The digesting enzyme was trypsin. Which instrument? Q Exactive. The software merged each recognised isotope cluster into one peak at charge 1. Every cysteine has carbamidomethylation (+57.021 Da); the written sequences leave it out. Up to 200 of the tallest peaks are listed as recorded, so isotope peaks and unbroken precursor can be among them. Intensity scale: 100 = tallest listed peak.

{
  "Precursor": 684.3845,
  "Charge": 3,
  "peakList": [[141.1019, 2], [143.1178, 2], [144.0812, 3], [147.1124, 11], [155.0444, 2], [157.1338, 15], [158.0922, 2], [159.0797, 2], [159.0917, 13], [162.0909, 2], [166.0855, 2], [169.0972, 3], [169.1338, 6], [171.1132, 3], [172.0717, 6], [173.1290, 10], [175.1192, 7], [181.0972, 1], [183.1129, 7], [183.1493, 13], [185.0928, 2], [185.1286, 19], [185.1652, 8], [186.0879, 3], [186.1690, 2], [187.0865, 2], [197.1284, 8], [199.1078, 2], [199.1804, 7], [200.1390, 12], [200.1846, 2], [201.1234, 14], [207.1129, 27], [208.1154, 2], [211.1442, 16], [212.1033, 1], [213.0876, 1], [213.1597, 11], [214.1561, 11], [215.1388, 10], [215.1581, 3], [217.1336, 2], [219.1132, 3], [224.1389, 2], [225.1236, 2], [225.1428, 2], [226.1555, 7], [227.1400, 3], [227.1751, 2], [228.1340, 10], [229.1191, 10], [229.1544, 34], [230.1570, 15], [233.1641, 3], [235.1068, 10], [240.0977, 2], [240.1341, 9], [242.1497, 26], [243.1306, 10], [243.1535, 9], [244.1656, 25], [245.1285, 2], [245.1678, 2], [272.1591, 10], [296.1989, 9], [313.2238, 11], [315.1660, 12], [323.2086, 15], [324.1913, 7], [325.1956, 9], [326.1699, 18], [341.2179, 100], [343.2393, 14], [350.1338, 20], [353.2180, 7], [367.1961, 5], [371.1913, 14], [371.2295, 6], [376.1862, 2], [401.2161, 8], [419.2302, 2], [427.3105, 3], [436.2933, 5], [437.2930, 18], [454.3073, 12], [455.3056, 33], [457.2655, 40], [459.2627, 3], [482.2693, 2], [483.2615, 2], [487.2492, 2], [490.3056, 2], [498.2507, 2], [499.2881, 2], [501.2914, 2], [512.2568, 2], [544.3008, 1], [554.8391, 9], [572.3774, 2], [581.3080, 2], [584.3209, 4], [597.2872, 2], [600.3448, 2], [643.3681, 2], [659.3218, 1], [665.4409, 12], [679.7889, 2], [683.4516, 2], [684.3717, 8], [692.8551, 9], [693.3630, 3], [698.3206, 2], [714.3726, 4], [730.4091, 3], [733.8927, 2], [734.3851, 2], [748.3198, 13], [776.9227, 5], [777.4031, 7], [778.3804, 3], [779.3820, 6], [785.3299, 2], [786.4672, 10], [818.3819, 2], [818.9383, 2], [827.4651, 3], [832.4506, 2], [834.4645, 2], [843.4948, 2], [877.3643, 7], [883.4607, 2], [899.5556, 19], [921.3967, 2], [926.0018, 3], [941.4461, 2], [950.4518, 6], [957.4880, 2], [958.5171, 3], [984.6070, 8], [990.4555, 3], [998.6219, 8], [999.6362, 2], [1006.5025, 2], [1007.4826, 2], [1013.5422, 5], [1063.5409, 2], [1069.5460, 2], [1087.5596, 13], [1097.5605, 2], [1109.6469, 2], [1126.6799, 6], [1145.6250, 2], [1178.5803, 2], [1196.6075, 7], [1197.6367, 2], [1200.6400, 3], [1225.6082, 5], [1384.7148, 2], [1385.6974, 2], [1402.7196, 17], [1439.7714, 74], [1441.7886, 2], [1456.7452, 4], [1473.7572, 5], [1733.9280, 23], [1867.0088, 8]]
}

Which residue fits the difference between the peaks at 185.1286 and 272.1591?
The gap equals 87.0305 and corresponds to serine (S), which has a residue mass of 87.0320.

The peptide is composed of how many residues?
The peptide has 20 residues.

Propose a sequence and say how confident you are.
LASLNLPAAIEDLSGDKVPK 99%

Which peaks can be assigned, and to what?
y1+ (147.1124) | y2+ (244.1656) | y3+ (343.2393) | y6+ (643.3681) | y7+ (730.4091) | y8+ (843.4948) | y9+ (958.5171) | y10+ (1087.5596) | y11+ (1200.6400) | y14+ (1439.7714) | y15++ (776.9227) | y18+ (1867.0088) | b2+ (185.1286) | b3+ (272.1591) | b5+ (499.2881) | y2-H2O+ (226.1555) | y2-NH3+ (227.1400) | y4-NH3+ (454.3073) | y10-H2O+ (1069.5460) | b9-NH3+ (834.4645) | a2+ (157.1338) | y2+ isotope (245.1678)